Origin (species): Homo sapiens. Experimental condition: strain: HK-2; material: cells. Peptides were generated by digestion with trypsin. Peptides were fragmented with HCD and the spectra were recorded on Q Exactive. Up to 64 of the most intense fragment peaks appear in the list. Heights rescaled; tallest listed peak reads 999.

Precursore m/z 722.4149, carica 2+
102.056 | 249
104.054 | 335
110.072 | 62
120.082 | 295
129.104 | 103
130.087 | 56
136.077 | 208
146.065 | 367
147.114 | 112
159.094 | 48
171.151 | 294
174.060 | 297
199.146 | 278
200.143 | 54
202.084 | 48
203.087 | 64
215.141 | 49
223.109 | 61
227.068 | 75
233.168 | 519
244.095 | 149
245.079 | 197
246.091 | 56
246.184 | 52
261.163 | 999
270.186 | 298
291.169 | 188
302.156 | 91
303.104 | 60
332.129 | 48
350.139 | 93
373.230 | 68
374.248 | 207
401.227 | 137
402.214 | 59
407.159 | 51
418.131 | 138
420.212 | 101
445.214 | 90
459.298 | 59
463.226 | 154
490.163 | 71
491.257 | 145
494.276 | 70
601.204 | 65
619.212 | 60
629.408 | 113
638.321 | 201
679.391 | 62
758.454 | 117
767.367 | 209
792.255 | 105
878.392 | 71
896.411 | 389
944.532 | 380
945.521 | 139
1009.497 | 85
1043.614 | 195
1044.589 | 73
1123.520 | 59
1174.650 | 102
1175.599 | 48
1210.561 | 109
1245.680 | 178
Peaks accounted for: 147.114 y1 +K; 246.184 y2 +V; 459.298 y4 +NV; 629.408 y6 +GL; 758.454 y7 +E; 944.532 y8 +W; 1174.650 y10 +MV; 1245.680 y11 +A; 199.146 b2 +VV; 270.186 b3 +A; 401.227 b4 +M; 129.104 y1-H2O; 130.087 y1-NH3; 171.151 a2; 373.230 a4; 302.156 int. VAM; 102.056 imm(E); 104.054 imm(M); 159.094 imm(W)
Top candidate: VVAMVWEGLNVVK
Assignment confidence: confident, 99%
Competing matches: none close
Elemental formula: C67H110N16O17S; Monoisotopic mass: 1442.7956 Da; Intensity explained: 31%; Bonds covered: 9 of 12; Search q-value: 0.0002; Neutral mass: 1442.815 Da; Peptide ends: one end was not made by the enzyme